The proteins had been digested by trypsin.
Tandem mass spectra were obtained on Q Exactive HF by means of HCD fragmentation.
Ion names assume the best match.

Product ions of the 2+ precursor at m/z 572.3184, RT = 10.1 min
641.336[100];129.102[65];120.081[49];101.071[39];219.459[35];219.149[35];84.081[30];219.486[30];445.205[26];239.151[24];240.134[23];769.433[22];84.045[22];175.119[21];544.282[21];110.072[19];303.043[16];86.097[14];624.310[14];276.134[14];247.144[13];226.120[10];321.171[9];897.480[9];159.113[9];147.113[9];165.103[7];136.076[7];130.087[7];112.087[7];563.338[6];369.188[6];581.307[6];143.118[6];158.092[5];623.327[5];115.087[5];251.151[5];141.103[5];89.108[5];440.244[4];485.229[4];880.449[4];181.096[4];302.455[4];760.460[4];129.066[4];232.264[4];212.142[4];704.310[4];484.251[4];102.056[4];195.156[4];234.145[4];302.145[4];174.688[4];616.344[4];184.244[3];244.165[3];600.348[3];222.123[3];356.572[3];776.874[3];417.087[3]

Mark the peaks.
175.119 y1, 544.282 y5, 641.336 y6, 321.171 y6++, 769.433 y7, 897.480 y8, 247.144 b2, 600.348 b5, 158.092 y1-NH3, 302.145 y3-NH3, 623.327 y6-H2O, 624.310 y6-NH3, 440.244 y8-H2O++, 219.149 a2, 84.045 Q-NH3 immonium, 84.081 K-NH3 immonium, 101.071 Q immonium, 112.087 R-NH3 immonium, 120.081 F immonium

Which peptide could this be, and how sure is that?
VFQKPPQGSR (0.99)

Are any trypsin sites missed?
No.